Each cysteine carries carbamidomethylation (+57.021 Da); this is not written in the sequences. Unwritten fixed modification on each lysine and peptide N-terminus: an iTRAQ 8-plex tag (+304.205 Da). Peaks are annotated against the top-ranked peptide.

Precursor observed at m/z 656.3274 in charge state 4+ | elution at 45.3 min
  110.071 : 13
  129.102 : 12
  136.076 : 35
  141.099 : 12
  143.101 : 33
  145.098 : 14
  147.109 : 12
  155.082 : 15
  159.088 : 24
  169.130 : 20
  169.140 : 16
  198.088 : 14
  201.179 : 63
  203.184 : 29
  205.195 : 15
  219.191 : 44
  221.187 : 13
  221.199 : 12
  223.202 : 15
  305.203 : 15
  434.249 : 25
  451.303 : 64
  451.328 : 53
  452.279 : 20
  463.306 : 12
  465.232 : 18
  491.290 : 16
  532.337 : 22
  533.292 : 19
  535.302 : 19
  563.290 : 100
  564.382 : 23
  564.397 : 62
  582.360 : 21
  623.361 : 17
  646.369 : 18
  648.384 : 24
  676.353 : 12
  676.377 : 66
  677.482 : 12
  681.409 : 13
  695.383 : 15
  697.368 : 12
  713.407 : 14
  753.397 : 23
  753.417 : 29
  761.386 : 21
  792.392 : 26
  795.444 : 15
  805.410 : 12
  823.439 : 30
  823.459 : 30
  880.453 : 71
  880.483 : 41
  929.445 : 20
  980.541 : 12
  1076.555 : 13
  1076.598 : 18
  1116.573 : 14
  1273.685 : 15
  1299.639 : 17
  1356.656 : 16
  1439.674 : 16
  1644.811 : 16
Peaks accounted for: 582.360 is y(2), 434.249 is y(5)^2, 491.290 is b(1), 792.392 is b(3), 929.445 is b(4), 465.232 is b(4)^2, 1299.639 is b(7), 1356.656 is b(8), 1439.674 is b(9)-H2O, 805.410 is b(11)-H2O^2, 110.071 is H immonium
Leading candidate: WWDHLEQGTLGQVADMK
How sure: 0.90
Mods: only the fixed ones; Precursor mass error: -27.3 ppm; Intensity explained: 13%

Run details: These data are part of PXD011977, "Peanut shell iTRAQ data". Sample species: Arachis hypogaea. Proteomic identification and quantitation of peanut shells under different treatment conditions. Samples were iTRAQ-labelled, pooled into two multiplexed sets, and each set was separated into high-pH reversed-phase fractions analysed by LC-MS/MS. Conditions of this sample: run type: fraction series; material: shell; extract: high-pH reversed-phase peptide fraction; itraq channels: mixed treatment conditions. Digestion: trypsin. Tandem mass spectra were obtained on TripleTOF 5600.